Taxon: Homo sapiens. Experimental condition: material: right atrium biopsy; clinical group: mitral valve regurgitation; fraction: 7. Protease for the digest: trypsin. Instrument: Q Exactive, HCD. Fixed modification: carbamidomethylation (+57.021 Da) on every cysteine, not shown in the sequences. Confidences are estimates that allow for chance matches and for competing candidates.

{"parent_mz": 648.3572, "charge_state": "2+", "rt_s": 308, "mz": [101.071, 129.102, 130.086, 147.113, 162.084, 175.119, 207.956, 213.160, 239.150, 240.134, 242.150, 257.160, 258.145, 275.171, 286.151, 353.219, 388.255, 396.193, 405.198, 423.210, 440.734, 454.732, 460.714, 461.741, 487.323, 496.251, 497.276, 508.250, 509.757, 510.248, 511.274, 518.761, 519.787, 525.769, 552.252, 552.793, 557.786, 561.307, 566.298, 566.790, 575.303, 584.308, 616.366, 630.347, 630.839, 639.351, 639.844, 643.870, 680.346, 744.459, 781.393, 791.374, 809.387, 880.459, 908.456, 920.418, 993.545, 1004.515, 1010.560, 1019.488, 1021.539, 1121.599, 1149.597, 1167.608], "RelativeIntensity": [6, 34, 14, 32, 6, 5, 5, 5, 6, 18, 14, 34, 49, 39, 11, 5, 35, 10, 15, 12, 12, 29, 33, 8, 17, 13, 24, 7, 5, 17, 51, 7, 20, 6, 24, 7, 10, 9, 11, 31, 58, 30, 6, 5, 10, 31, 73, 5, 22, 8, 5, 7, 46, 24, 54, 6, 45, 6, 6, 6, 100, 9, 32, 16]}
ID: REHEKEVLQK
Reliability: near certain
Chemical formula: C55H94N18O18
Calculated monoisotopic mass: 1294.6993 Da
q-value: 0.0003
Measured neutral mass: 1294.700 Da
Order not fixed by the main ion series: R1-E2
Assigned peaks: imm. Q (101.071); y(1)-H2O (129.102); y(1)-NH3 (130.086); y(1) (147.113); int VL (213.160); int LQ (242.150); y(2)-H2O (257.160); y(2)-NH3 (258.145); y(2) (275.171); b(2) (286.151); y(3) (388.255); b(6)-H2O^2 (396.193); b(6)^2 (405.198); b(3) (423.210); b(7)^2 (454.732); y(4) (487.323); y(8)-NH3^2 (497.276); b(8)^2 (511.274); b(4) (552.252); b(9)-H2O^2 (566.298); b(9)-NH3^2 (566.790); b(9)^2 (575.303); y(5) (616.366); p-H2O^2 (639.351); p-NH3^2 (639.844); b(5) (680.346); y(6) (744.459); a(6) (781.393); b(6)-H2O (791.374); b(6) (809.387); a(7) (880.459); b(7) (908.456); a(8) (993.545); b(8)-NH3 (1004.515); y(8) (1010.560); b(8) (1021.539); y(9)-H2O (1121.599); b(9) (1149.597)